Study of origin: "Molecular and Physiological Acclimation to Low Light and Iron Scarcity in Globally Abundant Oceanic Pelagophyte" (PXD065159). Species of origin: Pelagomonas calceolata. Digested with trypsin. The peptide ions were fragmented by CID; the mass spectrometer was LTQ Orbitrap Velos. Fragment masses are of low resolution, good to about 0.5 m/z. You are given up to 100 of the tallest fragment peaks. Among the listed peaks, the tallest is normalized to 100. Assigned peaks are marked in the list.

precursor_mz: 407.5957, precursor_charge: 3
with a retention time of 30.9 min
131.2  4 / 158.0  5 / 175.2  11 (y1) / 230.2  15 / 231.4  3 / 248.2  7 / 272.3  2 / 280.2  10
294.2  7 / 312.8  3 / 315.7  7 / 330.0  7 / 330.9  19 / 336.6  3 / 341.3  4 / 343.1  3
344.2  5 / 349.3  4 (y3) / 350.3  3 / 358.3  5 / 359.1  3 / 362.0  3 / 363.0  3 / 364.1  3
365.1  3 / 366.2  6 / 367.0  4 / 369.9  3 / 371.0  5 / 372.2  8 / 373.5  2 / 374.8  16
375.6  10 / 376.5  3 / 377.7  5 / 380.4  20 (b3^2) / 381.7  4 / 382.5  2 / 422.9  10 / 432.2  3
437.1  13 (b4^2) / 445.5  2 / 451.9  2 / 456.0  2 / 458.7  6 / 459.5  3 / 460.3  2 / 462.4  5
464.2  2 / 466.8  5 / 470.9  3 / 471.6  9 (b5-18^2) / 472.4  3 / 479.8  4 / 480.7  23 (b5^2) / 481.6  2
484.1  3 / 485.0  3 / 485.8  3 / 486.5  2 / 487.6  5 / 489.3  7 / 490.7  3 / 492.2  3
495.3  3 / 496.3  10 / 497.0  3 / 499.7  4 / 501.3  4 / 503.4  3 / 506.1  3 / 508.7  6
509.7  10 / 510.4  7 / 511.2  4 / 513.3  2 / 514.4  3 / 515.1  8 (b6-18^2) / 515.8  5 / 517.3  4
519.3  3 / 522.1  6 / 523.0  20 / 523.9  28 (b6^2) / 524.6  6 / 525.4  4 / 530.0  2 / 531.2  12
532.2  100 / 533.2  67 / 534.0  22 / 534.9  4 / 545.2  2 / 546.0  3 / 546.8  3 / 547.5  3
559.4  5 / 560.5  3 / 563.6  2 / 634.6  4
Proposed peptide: (tmt)-K(tmt)ATLSSR (secure, 98%)
Modifications: a TMT 6/10/11-plex tag on the N-terminus and a TMT 6/10/11-plex tag on K1; Molecular formula: C47[13C]8H99N13[15N]2O15; Calculated monoisotopic mass: 1219.7654 Da; Protein match: Histone H2B (PECAL_1P13530, A0A8J2WQN5); Protein positions: 78-84; Measured neutral mass: 1219.765 Da